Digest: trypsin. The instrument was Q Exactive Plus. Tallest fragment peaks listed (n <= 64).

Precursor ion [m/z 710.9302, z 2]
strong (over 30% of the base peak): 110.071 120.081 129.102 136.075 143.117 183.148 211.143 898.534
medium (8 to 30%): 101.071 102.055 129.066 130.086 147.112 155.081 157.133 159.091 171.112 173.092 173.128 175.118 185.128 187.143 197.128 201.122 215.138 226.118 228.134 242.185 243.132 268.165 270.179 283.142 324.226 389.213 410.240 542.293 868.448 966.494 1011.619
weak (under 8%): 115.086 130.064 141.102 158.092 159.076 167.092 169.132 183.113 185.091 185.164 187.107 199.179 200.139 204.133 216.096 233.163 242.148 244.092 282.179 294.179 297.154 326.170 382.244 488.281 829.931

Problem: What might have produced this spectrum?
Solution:
1. AGAPIIPLSIVGANK [confident]

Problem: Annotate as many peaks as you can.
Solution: 101.07 a2+, 129.07 b2+, 129.10 y1-H2O+, 130.09 y1-NH3+, 147.11 y1+, 297.15 b4+, 382.24 a5+, 389.21 y4+, 410.24 b5+, 488.28 y5+, 898.53 y9+, 1011.62 y10+